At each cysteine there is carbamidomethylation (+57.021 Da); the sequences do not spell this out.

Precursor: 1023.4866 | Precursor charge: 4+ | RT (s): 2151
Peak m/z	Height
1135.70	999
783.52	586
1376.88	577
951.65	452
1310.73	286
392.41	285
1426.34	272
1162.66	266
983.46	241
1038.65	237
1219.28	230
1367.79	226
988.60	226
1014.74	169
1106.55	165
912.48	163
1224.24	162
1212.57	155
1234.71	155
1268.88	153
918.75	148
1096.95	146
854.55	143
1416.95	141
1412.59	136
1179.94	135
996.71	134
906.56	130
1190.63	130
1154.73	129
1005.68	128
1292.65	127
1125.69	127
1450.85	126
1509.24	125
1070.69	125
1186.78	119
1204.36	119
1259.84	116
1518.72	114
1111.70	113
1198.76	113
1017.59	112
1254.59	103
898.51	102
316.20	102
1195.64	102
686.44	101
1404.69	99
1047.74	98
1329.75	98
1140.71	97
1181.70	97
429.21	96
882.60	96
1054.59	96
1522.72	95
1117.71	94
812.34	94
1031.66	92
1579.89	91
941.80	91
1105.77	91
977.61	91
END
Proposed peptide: no confident match
Neutral mass: 4089.917 Da

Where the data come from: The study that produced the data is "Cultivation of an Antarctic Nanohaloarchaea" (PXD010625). The sample: run type: fraction series; organism: Candidatus Nanohaloarchaeum antarcticus with Halorubrum lacusprofundi (enrichment co-culture); material: cells (whole cell protein extract); extract: SDS-PAGE gel slice, in-gel trypsin digest; fraction: gel slice below 52 kDa. Protease for the digest: trypsin. The mass spectrometer used for acquisition was Orbitrap Fusion Lumos. Fragment masses are of low resolution, good to about 0.5 m/z.